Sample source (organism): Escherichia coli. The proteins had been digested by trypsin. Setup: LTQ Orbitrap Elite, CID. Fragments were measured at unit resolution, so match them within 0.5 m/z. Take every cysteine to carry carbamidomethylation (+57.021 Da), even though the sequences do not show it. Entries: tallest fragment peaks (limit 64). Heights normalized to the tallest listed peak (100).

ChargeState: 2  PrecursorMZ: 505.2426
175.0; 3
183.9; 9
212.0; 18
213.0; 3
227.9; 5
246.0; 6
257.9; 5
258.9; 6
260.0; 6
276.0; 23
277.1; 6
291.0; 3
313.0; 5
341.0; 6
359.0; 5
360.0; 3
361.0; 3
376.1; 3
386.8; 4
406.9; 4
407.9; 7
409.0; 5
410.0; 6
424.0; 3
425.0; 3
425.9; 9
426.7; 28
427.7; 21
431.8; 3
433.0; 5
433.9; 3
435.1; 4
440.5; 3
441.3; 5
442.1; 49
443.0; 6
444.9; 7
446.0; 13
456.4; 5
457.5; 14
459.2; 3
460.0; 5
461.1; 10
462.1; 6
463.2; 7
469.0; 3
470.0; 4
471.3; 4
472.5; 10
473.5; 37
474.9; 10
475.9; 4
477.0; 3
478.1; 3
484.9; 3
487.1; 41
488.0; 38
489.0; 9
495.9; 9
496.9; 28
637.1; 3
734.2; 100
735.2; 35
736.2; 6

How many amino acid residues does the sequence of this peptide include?
Number of residues: 9.

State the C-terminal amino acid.
R, arginine.

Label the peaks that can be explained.
175.0 → y1
257.9 → b2-H2O
258.9 → b2-NH3
276.0 → b2
376.1 → y3
442.1 → b4-H2O
460.0 → b4
463.2 → y4
495.9 → precursor-H2O²⁺
734.2 → y7
735.2 → y7 iso1

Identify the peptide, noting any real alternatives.
M[+15.9949]KPSSSNSR
ID confidence: 0.99
Competing matches: none

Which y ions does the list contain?
y1, y3, y4 and y7.